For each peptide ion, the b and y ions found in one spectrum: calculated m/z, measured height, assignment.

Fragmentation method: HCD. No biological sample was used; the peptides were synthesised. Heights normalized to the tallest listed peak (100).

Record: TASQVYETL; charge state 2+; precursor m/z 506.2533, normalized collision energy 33
132.102 / 100 y1,
173.092 / 39 b2,
233.150 / 79 y2,
388.183 / 31 b4,
487.251 / 30 b5,
650.314 / 11 b6

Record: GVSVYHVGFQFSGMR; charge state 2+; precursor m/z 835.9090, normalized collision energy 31
157.097 / 7 b2,
175.119 / 10 y1,
244.129 / 19 b3,
343.198 / 7 b4,
363.181 / 3 y3,
450.213 / 5 y4,
506.261 / 3 b5,
583.282 / 32 y10++,
597.281 / 6 y5,
643.320 / 24 b6,
664.814 / 15 y11++,
725.340 / 7 y6,
742.388 / 18 b7,
748.853 / 2 b14++,
757.864 / 12 y13++,
799.410 / 4 b8,
807.398 / 2 y14++,
872.408 / 10 y7,
929.430 / 100 y8,
946.478 / 2 b9,
1028.498 / 56 y9,
1165.557 / 46 y10,
1328.620 / 25 y11,
1427.689 / 3 y12,
1514.721 / 3 y13

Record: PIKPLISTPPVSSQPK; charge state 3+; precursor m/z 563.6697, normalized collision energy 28
147.113 / 3 y1,
211.144 / 6 b2,
244.166 / 4 y2,
331.734 / 2 b6++,
339.239 / 4 b3,
371.708 / 6 y7++,
375.250 / 1 b7++,
420.235 / 100 y8++,
425.773 / 4 b8++,
470.759 / 3 y9++,
546.288 / 6 y5,
645.357 / 5 y6,
662.460 / 5 b6,
739.932 / 3 y14++,
742.409 / 30 y7,
749.492 / 2 b7,
839.462 / 26 y8,
850.540 / 16 b8,
940.510 / 1 y9,
1027.542 / 2 y10

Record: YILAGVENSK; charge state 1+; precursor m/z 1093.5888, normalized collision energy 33
147.113 / 12 y1,
234.145 / 33 y2,
277.155 / 100 b2,
348.188 / 72 y3,
390.239 / 42 b3,
461.276 / 11 b4,
477.230 / 84 y4,
518.297 / 27 b5,
576.299 / 29 y5,
617.366 / 11 b6,
633.320 / 85 y6,
704.357 / 68 y7,
746.408 / 8 b7,
817.441 / 51 y8,
930.525 / 6 y9,
947.483 / 4 b9

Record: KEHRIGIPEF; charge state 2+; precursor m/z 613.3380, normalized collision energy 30
166.086 / 16 y1,
258.145 / 4 b2,
295.129 / 6 y2,
361.209 / 3 b6++,
392.182 / 100 y3,
395.204 / 3 b3,
417.751 / 17 b7++,
466.277 / 16 b8++,
484.769 / 7 y8++,
505.266 / 2 y4,
530.799 / 37 b9++,
551.305 / 6 b4,
664.389 / 4 b5,
675.371 / 1 y6,
721.410 / 10 b6,
831.472 / 8 y7,
834.494 / 94 b7,
968.531 / 23 y8,
1060.590 / 6 b9,
1097.574 / 13 y9

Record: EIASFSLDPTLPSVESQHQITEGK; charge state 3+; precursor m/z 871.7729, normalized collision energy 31
147.113 / 8 y1,
204.134 / 15 y2,
243.134 / 41 b2,
314.171 / 18 b3,
333.177 / 8 y3,
401.203 / 11 b4,
434.225 / 24 y4,
514.262 / 8 y9++,
547.309 / 9 y5,
628.318 / 4 y11++,
635.304 / 5 b6,
675.367 / 9 y6,
720.360 / 76 y13++,
776.902 / 20 y14++,
812.426 / 14 y7,
827.426 / 6 y15++,
863.415 / 4 b8,
875.952 / 100 y16++,
933.466 / 19 y17++,
940.485 / 5 y8,
990.008 / 4 y18++,
1027.517 / 11 y9,
1033.524 / 14 y19++,
1034.005 / 13 b19++,
1107.058 / 6 y20++,
1150.574 / 6 y21++,
1156.559 / 17 y10,
1186.092 / 4 y22++,
1255.628 / 5 y11,
1342.660 / 10 y12,
1439.713 / 100 y13,
1552.797 / 4 y14,
1750.897 / 8 y16